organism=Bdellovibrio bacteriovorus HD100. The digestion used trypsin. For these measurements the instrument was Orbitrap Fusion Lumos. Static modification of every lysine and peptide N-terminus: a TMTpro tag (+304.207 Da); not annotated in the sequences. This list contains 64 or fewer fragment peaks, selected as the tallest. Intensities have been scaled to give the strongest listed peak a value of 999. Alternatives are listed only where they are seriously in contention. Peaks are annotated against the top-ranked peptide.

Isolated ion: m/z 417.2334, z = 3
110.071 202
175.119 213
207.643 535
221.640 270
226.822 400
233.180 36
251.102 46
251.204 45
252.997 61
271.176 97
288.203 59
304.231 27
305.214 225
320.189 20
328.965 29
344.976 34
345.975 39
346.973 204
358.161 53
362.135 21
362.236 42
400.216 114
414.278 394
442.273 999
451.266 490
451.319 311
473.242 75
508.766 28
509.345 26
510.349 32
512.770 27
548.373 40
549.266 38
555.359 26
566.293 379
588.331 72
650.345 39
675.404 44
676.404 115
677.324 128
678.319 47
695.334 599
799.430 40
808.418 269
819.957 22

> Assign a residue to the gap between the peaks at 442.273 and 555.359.
Peak-to-peak difference 113.086; matches leucine or isoleucine (L/I), residue mass 113.084.

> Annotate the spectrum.
y1 175.119
y2 288.203
y3 451.266
y4 566.293
y5 695.334
y6 808.418
b1 442.273
b1++ 221.640
b2 555.359
b4 799.430
b4++ 400.216
y2-NH3 271.176
y4-NH3 549.266
y5-H2O 677.324
a1 414.278
int(IED) 358.161
immonium H 110.071
tag ion 305.214

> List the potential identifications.
HIEDYLR (0.99)

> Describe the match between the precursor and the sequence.
theoretical_mz=417.2335; error=-0.3 ppm.

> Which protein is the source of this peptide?
Putative ABC-type amino acid transport periplasmic protein (Bd2877, Q6MJA4), residues 240 to 246.

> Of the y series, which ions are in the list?
y1, y2, y3, y4, y5 and y6.